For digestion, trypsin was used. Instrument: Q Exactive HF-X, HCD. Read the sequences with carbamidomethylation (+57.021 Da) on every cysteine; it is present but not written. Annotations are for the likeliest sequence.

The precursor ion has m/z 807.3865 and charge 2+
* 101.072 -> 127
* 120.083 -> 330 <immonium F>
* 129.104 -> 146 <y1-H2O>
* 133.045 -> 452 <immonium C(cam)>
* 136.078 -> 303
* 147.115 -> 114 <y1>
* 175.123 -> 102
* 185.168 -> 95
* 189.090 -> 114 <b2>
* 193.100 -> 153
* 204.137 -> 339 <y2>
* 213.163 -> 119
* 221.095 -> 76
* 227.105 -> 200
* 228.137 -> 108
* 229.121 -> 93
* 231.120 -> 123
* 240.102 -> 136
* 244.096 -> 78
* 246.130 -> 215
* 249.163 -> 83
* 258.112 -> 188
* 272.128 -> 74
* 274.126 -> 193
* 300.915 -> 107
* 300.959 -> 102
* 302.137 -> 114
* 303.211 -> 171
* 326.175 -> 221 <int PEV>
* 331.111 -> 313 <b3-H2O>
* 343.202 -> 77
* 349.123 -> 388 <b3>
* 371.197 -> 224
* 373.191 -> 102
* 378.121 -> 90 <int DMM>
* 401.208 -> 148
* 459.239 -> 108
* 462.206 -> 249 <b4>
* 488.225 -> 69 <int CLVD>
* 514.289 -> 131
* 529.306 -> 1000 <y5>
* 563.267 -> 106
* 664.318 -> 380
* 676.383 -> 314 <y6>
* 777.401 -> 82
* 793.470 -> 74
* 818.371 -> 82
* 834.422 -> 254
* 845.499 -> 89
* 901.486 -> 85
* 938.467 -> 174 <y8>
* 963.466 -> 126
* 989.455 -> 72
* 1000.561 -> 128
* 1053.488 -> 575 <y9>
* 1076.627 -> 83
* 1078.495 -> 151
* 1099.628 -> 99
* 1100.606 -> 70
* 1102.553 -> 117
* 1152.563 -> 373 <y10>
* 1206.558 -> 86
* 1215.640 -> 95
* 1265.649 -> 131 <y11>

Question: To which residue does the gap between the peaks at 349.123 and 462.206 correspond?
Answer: The difference is 113.083, which corresponds to leucine or isoleucine (L/I), residue mass 113.084.

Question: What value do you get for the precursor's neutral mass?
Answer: Applying (m/z − 1.00728) × 2 yields 1612.758 Da.

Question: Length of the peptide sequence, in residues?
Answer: 14 residues in total.

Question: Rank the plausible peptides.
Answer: STCLVDMMFPEVGK (99%)

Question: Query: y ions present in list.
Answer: y1, y2, y5, y6, y8, y9, y10 and y11.

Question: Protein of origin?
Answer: Iron-sulfur oxidase component (lutA, A0A1D2K8Z4, Brochothrix thermosphacta), residues 7 to 20.

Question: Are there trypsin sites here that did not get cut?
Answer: No site was missed.